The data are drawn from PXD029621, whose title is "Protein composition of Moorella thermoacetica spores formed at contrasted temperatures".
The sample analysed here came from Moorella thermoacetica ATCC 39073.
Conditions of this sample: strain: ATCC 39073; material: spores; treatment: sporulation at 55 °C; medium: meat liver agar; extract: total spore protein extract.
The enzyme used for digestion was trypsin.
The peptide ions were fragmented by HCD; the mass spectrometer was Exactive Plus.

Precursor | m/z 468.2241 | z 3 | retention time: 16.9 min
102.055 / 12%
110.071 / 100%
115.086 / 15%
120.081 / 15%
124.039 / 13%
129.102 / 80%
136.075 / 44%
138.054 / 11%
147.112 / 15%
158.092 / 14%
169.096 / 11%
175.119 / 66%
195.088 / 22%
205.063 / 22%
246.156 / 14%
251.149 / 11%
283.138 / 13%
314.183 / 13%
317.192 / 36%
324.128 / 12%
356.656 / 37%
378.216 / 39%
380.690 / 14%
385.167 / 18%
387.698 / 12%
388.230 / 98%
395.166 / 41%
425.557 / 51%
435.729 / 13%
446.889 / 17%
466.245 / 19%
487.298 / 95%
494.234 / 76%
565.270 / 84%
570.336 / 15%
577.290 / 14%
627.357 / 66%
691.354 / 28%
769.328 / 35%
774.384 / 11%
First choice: HGEAVAM[Oxidation]GM[Oxidation]VAAAR
Estimated probability: 99%
Modifications: oxidation on M7 and oxidation on M9
Molecular formula: C56H95N19O19S2
Precursor mass error: +0.8 ppm
Neutral mass: 1401.650 Da
Order taken from the database: H1-G2
Matched peaks: 175.119 (y1 +R), 246.156 (y2 +A), 317.192 (y3 +A), 388.230 (y4 +A), 487.298 (y5 +V), 691.354 (y7 +GM[Oxidation]), 195.088 (b2 +HG), 324.128 (b3 +E), 395.166 (b4 +A), 494.234 (b5 +V), 565.270 (b6 +A), 283.138 (b6²⁺), 356.656 (b7²⁺ +M[Oxidation]), 769.328 (b8 +G), 385.167 (b8²⁺), 158.092 (y1-NH3), 570.336 (y6-CH4SO), 627.357 (y7-CH4SO), 446.889 (prec-CH4SO³⁺), 205.063 (M[Oxidation]G internal), 102.055 (E immonium), 110.071 (H immonium)